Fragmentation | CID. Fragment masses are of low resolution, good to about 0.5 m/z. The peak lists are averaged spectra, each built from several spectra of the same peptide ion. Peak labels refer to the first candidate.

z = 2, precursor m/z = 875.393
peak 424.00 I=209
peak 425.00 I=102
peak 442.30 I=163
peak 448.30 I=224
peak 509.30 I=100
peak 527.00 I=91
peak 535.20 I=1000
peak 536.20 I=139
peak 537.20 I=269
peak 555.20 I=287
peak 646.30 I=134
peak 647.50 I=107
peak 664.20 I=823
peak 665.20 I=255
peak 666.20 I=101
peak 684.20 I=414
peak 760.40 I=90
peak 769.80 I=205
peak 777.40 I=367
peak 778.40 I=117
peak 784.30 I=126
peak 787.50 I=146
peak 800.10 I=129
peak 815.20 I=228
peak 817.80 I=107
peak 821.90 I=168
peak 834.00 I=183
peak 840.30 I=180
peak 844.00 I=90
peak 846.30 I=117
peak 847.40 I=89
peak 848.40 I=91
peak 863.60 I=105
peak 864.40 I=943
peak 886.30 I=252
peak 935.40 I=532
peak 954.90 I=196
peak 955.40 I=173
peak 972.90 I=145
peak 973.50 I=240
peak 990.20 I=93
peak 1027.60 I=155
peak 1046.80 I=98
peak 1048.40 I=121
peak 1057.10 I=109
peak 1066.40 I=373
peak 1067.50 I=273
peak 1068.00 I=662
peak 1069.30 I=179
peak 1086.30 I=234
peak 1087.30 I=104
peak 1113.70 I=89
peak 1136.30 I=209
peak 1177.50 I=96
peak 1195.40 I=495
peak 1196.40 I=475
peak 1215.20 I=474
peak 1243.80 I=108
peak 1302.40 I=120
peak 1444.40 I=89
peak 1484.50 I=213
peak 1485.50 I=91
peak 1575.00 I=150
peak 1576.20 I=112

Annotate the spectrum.
448.30 y3; 535.20 y4; 664.20 y5; 777.40 y6; 864.40 y7; 935.40 y8; 1066.40 y9; 1195.40 y10; 555.20 b5; 684.20 b6; 815.20 b7; 886.30 b8; 1086.30 b10; 1302.40 b12; 1048.40 y9-H2O; 1177.50 y10-H2O; 424.00 b4-H2O; 537.20 b5-H2O; 955.40 b9-H2O; 1069.30 b10-NH3; 536.20 y4 isotope; 665.20 y5 isotope; 778.40 y6 isotope; 1067.50 y9 isotope; 1087.30 b10 isotope

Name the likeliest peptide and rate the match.
Q(-17.03)DNTIEMASLESC(+57.02)IR
Chance of being right: 99%

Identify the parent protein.
Glutamine--tRNA ligase (glnS, P00962), residues 319 to 333.

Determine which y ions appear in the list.
y3, y4, y5, y6, y7, y8, y9 and y10.

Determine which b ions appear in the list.
b5, b6, b7, b8, b10 and b12.